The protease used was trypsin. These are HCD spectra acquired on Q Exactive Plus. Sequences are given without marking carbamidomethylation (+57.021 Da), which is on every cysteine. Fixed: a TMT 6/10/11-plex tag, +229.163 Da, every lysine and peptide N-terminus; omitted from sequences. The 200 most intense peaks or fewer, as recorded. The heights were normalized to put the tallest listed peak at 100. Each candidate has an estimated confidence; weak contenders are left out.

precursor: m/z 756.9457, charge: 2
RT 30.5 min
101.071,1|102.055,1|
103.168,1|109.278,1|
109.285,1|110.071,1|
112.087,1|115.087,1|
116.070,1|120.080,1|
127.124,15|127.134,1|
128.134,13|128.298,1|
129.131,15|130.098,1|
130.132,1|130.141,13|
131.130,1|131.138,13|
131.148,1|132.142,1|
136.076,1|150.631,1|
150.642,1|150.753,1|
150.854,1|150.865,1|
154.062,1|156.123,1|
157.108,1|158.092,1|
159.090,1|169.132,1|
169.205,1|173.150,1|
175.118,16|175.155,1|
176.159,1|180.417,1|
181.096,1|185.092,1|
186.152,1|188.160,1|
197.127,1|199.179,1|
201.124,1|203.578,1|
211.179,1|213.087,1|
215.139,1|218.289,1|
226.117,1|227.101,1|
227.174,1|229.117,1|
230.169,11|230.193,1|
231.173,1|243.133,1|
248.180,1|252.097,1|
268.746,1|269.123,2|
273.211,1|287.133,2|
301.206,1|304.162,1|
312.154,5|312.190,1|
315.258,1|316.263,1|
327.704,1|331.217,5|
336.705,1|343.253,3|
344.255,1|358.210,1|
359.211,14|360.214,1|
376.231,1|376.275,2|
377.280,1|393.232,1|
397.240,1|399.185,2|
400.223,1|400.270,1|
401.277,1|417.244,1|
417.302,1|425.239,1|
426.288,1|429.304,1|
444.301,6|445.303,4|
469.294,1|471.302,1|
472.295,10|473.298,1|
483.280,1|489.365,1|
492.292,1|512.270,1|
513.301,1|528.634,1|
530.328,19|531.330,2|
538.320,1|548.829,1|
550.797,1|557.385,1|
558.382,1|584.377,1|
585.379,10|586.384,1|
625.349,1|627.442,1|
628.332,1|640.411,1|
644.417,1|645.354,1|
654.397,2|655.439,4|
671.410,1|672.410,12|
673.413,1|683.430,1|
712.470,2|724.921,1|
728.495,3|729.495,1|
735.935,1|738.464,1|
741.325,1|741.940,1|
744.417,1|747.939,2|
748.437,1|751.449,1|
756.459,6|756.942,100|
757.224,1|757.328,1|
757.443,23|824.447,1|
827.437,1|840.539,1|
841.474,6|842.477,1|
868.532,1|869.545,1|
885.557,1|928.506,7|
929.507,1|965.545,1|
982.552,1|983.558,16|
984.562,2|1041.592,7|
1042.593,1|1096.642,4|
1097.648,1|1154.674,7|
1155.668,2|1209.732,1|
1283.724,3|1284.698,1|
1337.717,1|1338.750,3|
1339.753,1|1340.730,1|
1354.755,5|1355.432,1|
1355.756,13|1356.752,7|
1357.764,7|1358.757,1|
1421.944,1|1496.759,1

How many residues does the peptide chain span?
11 amino acid residues.

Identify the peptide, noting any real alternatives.
EILSPVDIIER
Est. probability: 0.99
Also possible: nothing close

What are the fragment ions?
102.055 (immonium E), 112.087 (immonium R-NH3), 127.124 (reporter ion), 127.134 (reporter ion), 128.134 (reporter ion), 129.131 (reporter ion), 130.132 (reporter ion), 130.141 (reporter ion), 131.130 (reporter ion), 131.138 (reporter ion), 131.148 (reporter ion), 132.142 (reporter ion iso1), 157.108 (y1-H2O+), 158.092 (y1-NH3+), 169.132 (internal-PV-CO), 175.118 (y1+), 185.092 (internal-SP), 197.127 (internal-PV), 199.179 (internal-IL-CO), 201.124 (internal-LS), 215.139 (internal-IE-CO), 227.174 (internal-IL), 229.117 (internal-DI), 230.169 (intact tag), 231.173 (intact tag iso1), 243.133 (internal-IE), 287.133 (y2-NH3+), 304.162 (y2+), 312.154 (internal-PVD), 331.217 (a1+), 359.211 (b1+), 360.214 (b1+ iso1), 397.240 (internal-LSPV), 399.185 (internal-SPVD), 417.244 (y3+), 425.239 (internal-PVDI), 444.301 (a2+), 472.295 (b2+), 473.298 (b2+ iso1), 513.301 (y4-NH3+), 530.328 (y4+), 531.330 (y4+ iso1), 538.320 (internal-PVDII), 557.385 (a3+), 585.379 (b3+), 586.384 (b3+ iso1), 628.332 (y5-NH3+), 644.417 (a4+), 645.354 (y5+), 654.397 (b4-H2O+), 672.410 (b4+), 673.413 (b4+ iso1), 744.417 (y6+), 747.939 (parent-H2O++), 748.437 (parent-H2O++ iso1), 751.449 (b5-H2O+), 756.942 (parent++), 757.443 (parent++ iso1), 824.447 (y7-NH3+), 840.539 (a6+), 841.474 (y7+), 842.477 (y7+ iso1), 868.532 (b6+), 928.506 (y8+), 929.507 (y8+ iso1), 965.545 (b7-H2O+), 983.558 (b7+), 984.562 (b7+ iso1), 1041.592 (y9+), 1042.593 (y9+ iso1), 1096.642 (b8+), 1097.648 (b8+ iso1), 1154.674 (y10+), 1155.668 (y10+ iso1), 1209.732 (b9+)

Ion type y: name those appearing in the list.
y1, y2, y3, y4, y5, y6, y7, y8, y9 and y10.

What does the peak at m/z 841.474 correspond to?
The m/z 841.474 peak is y7+, meaning the last 7 residues (PVDIIER), charge 1+.